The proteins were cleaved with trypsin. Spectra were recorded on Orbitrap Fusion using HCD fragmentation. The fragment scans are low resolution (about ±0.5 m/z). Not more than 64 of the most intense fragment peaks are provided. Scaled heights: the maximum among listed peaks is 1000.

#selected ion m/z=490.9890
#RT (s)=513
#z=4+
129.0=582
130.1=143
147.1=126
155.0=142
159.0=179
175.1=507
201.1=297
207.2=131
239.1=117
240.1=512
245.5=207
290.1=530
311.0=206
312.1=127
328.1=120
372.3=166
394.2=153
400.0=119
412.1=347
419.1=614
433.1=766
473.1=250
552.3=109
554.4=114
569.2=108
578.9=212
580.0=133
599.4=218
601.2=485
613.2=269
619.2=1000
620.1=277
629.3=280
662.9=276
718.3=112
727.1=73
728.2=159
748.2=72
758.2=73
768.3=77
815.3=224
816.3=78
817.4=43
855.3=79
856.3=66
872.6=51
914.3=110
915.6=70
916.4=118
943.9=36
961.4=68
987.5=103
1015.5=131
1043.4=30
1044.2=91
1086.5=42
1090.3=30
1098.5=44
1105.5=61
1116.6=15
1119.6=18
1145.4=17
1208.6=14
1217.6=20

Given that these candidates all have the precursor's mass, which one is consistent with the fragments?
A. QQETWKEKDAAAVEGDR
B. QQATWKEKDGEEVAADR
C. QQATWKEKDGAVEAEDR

It's C: QQATWKEKDGAVEAEDR. The matched b and y ions number 4 for A, 8 for B and 12 for C.

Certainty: 0.99
Peak identities: b2^2+ = 129.0 | imm. W = 159.0 | y1 = 175.1 | b2-H2O = 239.1 | b2-NH3 = 240.1 | y4^2+ = 245.5 | y2 = 290.1 | b3-NH3 = 311.0 | b3 = 328.1 | b6^2+ = 372.3 | b4-NH3 = 412.1 | y3 = 419.1 | y4-NH3 = 473.1 | y15^3+ = 569.2 | b11-H2O^2+ = 613.2 | y5 = 619.2 | y5 isotope = 620.1 | b12-H2O^2+ = 662.9 | y6 = 718.3 | b7-NH3 = 855.3 | b7 = 872.6 | y9 = 961.4 | b9-NH3 = 1098.5